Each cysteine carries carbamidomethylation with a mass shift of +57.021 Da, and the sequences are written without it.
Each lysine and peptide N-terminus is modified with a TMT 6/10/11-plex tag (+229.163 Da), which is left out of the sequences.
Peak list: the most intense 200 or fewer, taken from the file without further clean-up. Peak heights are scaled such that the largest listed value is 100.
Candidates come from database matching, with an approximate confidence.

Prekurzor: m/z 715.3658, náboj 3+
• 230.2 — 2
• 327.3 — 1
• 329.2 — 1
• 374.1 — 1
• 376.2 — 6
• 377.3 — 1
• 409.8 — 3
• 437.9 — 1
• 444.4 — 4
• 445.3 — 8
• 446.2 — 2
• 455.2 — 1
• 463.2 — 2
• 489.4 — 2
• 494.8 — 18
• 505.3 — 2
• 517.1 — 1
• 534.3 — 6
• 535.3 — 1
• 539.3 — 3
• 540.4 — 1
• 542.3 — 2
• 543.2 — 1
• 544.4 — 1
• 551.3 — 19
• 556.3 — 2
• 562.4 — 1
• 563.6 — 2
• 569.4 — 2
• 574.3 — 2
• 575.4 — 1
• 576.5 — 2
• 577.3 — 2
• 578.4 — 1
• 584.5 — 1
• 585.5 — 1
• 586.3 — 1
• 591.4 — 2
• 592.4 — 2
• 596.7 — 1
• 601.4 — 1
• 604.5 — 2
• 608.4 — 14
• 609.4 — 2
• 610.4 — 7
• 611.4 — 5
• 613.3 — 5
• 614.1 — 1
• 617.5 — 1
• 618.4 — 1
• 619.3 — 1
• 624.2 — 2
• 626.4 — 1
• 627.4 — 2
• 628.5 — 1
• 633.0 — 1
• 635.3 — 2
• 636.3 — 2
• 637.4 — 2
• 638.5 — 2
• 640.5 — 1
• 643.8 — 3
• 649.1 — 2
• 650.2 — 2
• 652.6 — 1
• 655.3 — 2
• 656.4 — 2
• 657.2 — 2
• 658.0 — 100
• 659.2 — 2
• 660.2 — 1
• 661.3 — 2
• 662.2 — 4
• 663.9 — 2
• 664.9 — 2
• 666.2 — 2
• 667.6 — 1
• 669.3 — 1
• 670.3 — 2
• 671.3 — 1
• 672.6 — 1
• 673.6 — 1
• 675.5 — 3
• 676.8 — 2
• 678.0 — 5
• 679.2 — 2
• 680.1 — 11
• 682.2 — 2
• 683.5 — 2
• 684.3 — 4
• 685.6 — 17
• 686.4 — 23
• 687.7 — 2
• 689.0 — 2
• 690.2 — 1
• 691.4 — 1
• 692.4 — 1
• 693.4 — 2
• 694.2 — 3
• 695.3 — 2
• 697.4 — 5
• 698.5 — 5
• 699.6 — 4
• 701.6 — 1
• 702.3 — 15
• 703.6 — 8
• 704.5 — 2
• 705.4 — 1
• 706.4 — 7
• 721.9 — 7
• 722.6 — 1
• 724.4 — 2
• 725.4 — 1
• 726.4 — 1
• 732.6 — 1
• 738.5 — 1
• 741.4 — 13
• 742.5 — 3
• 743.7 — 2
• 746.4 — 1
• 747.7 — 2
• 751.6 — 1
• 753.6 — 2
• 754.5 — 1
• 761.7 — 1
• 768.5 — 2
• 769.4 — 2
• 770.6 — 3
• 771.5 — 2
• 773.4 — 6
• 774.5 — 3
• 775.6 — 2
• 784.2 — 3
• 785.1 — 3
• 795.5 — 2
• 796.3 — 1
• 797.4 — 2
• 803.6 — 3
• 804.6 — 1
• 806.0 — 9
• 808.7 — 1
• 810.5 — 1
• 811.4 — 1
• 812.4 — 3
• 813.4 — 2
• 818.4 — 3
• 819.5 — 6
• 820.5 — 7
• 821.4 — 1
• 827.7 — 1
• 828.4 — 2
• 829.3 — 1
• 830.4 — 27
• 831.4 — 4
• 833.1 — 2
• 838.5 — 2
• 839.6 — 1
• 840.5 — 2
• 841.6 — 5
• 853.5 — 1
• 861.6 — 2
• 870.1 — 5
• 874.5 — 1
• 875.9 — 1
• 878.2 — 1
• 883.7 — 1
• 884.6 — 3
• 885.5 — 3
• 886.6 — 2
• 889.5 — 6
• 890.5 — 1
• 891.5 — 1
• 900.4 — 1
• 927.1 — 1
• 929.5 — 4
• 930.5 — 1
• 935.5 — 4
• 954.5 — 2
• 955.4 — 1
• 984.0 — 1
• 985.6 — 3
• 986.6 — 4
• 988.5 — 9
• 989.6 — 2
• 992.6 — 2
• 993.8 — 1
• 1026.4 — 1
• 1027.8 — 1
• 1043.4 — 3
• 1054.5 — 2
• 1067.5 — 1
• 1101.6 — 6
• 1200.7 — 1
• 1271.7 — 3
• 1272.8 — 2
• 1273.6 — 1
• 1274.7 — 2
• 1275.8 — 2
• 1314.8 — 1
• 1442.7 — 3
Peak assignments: 534.3: y6, 702.3: y8, 773.4: y9, 830.4: y10, 929.5: y11, 1043.4: y12, 818.4: b5, 889.5: b6, 988.5: b7, 494.8: b7²⁺, 1101.6: b8, 551.3: b8²⁺, 608.4: b9²⁺, 658.0: b10²⁺, 686.4: b11²⁺, 1442.7: b12, 721.9: b12²⁺, 806.0: b14²⁺, 935.5: b17²⁺, 992.6: b18²⁺, 684.3: y8-H2O, 577.3: a3, 535.3: y6 13C, 774.5: y9 13C, 831.4: y10 13C, 890.5: b6 13C, 930.5: y11 13C, 989.6: b7 13C
Best hit: TNCNVAVINVGAPAAGMNAA - near certain, 99%
Modifications: only the fixed ones; Monoisotopic mass: 2143.0717 Da; Explained intensity: 44%; Bond coverage: 11 of 19; Protein match: ATP-dependent 6-phosphofructokinase, platelet type (PFKP, Q01813); Species: Homo sapiens; Measured neutral mass: 2143.076 Da; Peptide ends: one end was not made by the enzyme; Stretches of unproven order: T1-V5, P13-A14, A15-M17

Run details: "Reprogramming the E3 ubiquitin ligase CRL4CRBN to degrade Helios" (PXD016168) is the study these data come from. The sample was obtained from Homo sapiens. Experimental condition: run type: fraction series; strain: Jurkat; material: cells; health: T-cell acute lymphoblastic leukemia cell line; time: 4 hours; tmt channels: vehicle (DMSO) x3, ALV1 1 µM, ALV2 1 µM; fraction: 3. The proteins underwent trypsin digestion. MS instrument: Orbitrap Fusion Lumos | fragmentation: CID. Fragment masses are of low resolution, good to about 0.5 m/z.